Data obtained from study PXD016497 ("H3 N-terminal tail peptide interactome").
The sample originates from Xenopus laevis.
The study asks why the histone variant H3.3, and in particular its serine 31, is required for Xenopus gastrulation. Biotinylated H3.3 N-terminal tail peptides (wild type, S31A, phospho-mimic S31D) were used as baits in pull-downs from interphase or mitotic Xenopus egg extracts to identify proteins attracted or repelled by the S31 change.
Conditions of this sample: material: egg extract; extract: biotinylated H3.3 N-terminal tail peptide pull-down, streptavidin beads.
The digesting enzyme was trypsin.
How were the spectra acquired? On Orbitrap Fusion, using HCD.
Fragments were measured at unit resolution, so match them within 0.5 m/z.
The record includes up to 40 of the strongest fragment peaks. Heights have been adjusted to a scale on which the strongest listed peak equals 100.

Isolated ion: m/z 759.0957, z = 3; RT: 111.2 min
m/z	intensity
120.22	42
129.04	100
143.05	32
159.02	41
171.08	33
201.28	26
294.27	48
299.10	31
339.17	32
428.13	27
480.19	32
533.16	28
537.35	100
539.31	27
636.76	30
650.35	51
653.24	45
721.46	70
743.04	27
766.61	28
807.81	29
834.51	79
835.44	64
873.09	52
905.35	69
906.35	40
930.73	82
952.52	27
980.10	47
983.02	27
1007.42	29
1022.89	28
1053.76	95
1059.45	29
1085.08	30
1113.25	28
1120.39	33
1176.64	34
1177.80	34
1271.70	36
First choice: SVKPQILSVFGDVALAIGGEFK (99%)
Modifications: none
Monoisotopic mass: 2274.2624 Da
Error: +1.3 ppm
Intensity explained: 52%
Cleavages seen: 11 of 21
Measured neutral mass: 2274.265 Da
Order taken from the database: S1-I6, S8-V9, G11-D12, L15-A16, G19-E20, F21-K22
Peak annotations:
120.22	42	immonium F
129.04	100	y1-H2O
143.05	32	unknown
159.02	41	a2
171.08	33	unknown
201.28	26	unknown
294.27	48	y2
299.10	31	unknown
339.17	32	unknown
428.13	27	unknown
480.19	32	y4
533.16	28	unknown
537.35	100	y5
539.31	27	unknown
636.76	30	b12++
650.35	51	y6
653.24	45	b6
721.46	70	y7 or b14++
743.04	27	unknown
766.61	28	b7
807.81	29	unknown
834.51	79	y8
835.44	64	unknown
873.09	52	unknown
905.35	69	y9
906.35	40	y9 iso1
930.73	82	unknown
952.52	27	b9
980.10	47	unknown
983.02	27	b20-NH3++ or b20-H2O++
1007.42	29	unknown
1022.89	28	unknown
1053.76	95	unknown
1059.45	29	unknown
1085.08	30	unknown
1113.25	28	unknown
1120.39	33	unknown
1176.64	34	y12
1177.80	34	unknown
1271.70	36	b12